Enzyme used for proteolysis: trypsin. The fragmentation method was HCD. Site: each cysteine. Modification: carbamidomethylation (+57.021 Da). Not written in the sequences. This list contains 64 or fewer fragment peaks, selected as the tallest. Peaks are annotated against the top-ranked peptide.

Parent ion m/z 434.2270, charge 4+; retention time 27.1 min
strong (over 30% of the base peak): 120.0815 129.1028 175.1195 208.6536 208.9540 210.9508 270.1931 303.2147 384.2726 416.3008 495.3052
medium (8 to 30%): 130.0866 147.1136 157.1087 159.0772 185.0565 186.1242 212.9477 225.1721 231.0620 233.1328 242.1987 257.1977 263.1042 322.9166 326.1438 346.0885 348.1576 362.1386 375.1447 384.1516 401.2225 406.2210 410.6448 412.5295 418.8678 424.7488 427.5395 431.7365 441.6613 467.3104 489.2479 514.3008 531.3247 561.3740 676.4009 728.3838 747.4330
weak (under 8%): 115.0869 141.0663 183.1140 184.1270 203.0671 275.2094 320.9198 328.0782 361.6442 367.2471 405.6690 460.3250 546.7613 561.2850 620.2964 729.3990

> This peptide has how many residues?
Residues: 15.

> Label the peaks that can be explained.
F immonium = 120.0815 | y1-H2O = 129.1028 | y1-NH3 = 130.0866 | y1 = 147.1136 | b3-H2O++ = 175.1195 | b3++ = 184.1270 | a2 = 242.1987 | y2-H2O = 257.1977 | b2 = 270.1931 | y2 = 275.2094 | int. DDD = 346.0885 | b3 = 367.2471 | y8++ = 431.7365 | y4 = 460.3250 | a4 = 467.3104 | y9++ = 489.2479 | b4 = 495.3052 | y10++ = 546.7613 | y5 = 561.3740 | y11++ = 620.2964 | y6 = 676.4009 | y7 = 747.4330

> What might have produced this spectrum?
RLPQFDDDADTGKKK
Certainty: 99%

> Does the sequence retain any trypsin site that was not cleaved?
It contains 3, located after R1, K13 and K14.

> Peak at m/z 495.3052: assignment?
The m/z 495.3052 peak is b4, meaning the first 4 residues (RLPQ), charge 1+.